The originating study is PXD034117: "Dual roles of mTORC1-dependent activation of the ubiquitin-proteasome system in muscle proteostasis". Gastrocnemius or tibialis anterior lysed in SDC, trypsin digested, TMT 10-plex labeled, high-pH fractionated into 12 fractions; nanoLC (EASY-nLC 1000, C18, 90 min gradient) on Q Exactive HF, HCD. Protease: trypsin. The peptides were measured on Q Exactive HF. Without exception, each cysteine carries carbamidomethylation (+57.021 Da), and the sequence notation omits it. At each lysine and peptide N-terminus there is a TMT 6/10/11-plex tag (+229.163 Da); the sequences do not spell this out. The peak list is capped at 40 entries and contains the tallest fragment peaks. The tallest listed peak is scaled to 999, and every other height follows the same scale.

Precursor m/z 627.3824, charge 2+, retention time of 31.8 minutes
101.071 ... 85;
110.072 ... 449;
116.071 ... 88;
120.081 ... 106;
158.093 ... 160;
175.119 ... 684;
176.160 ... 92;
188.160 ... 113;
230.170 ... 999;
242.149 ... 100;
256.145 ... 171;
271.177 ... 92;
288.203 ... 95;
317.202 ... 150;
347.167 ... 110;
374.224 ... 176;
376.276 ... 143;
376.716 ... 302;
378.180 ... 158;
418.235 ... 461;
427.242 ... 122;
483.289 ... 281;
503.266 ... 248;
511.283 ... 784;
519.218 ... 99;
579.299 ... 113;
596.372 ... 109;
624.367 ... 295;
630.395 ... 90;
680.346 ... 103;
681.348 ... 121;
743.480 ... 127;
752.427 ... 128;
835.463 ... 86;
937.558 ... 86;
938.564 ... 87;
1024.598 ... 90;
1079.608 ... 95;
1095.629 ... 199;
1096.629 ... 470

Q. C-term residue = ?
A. R, arginine.

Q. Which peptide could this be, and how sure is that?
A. SGHIQTLLR - 99%

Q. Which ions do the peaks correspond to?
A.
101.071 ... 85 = Q immonium;
110.072 ... 449 = H immonium;
116.071 ... 88 = n/a;
120.081 ... 106 = n/a;
158.093 ... 160 = y1-NH3;
175.119 ... 684 = y1;
176.160 ... 92 = n/a;
188.160 ... 113 = n/a;
230.170 ... 999 = tag ion;
242.149 ... 100 = int IQ;
256.145 ... 171 = n/a;
271.177 ... 92 = y2-NH3;
288.203 ... 95 = y2;
317.202 ... 150 = b1;
347.167 ... 110 = n/a;
374.224 ... 176 = b2;
376.276 ... 143 = n/a;
376.716 ... 302 = b5 2+;
378.180 ... 158 = n/a;
418.235 ... 461 = b6-H2O 2+;
427.242 ... 122 = b6 2+;
483.289 ... 281 = a3;
503.266 ... 248 = n/a;
511.283 ... 784 = b3;
519.218 ... 99 = n/a;
579.299 ... 113 = n/a;
596.372 ... 109 = a4;
624.367 ... 295 = b4;
630.395 ... 90 = y5;
680.346 ... 103 = n/a;
681.348 ... 121 = n/a;
743.480 ... 127 = y6;
752.427 ... 128 = b5;
835.463 ... 86 = b6-H2O;
937.558 ... 86 = y8;
938.564 ... 87 = y8 isotope;
1024.598 ... 90 = n/a;
1079.608 ... 95 = n/a;
1095.629 ... 199 = n/a;
1096.629 ... 470 = n/a

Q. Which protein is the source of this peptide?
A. Transmembrane emp24 domain-containing protein 5 (Tmed5, Q9CXE7), residues 170 to 178.

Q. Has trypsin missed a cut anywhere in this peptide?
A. No missed cleavages.